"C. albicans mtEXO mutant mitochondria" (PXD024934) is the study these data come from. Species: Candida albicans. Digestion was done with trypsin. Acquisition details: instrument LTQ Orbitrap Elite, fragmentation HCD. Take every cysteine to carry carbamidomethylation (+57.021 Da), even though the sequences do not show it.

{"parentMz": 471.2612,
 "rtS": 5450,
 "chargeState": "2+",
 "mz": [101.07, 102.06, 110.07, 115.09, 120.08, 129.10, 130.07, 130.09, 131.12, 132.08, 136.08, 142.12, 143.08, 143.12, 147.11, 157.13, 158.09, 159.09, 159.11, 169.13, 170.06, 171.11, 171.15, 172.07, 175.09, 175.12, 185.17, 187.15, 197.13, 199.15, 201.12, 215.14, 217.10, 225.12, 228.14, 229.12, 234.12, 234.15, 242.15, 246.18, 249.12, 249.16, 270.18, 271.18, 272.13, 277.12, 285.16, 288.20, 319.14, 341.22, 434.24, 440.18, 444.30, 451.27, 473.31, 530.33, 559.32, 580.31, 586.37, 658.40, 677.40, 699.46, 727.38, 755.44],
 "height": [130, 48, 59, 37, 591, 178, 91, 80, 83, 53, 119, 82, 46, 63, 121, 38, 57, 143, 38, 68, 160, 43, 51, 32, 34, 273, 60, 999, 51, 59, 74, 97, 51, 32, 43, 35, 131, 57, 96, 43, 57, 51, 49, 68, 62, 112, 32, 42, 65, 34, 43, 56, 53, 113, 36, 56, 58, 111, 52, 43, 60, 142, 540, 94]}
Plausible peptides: {"TIFEYIR": "99%"}
Modifications: none
Theoretical neutral mass: 940.5018 Da
Explained intensity: 51%
Protein's organism: Candida albicans
Stretches of unproven order: T1-I2
Peak annotations: 187.15 is a2+, 120.08 is F immonium, 727.38 is y5+, 175.12 is y1+, 136.08 is Y immonium, 451.27 is y3+, 277.12 is internal-FE, 580.31 is y4+, 215.14 is b2+, 271.18 is y2-NH3+, 158.09 is y1-NH3+, 249.12 is internal-FE-CO, 440.18 is internal-FEY, 197.13 is b2-H2O+, 102.06 is E immonium, 434.24 is y3-NH3+, 288.20 is y2+
Looks chimeric with: WPVDLVGR, 2+, precursor 471.27. Ions: 444.30 is y4+, 559.32 is y5+, 658.40 is y6+, 755.44 is y7+